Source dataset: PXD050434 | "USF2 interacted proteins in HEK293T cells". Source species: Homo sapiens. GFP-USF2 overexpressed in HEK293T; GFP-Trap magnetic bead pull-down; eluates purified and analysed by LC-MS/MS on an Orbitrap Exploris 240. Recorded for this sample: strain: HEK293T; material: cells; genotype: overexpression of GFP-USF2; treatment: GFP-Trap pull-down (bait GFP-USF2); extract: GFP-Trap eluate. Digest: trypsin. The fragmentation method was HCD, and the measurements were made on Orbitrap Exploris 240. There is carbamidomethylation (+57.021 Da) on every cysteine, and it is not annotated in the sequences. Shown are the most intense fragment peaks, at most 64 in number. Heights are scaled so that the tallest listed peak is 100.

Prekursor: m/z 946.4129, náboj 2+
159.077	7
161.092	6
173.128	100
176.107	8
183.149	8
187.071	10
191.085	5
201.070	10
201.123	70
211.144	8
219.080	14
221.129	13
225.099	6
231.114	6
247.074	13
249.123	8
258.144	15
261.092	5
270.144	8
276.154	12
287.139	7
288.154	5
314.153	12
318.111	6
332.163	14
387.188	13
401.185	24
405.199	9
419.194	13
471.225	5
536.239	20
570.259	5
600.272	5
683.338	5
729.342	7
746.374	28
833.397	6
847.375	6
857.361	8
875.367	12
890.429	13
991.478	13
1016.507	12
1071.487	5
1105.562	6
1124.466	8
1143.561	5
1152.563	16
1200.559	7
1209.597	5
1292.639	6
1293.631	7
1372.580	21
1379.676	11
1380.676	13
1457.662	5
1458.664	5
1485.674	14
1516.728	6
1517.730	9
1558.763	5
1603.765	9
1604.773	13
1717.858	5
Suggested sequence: FTLDCTHPVEDGIMDAA (0.90)
Bonds covered: 7 of 16; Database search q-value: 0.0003; Protein's organism: Homo sapiens; Precursor neutral mass: 1890.811 Da; Order taken from the database: F1-T2, L3-H7, P8-V9, D11-G12, M14-D15
Matched peaks:
mz,ion
161.09,y_2+ +AA
249.12,b_2+ +FT
875.37,b_7+
1071.49,b_9+ +PV
1200.56,b_10+ +E
1372.58,b_12+ +DG
1485.67,b_13+ +I
231.11,b_2-H2O+
857.36,b_7-H2O+
221.13,a_2+
847.38,a_7+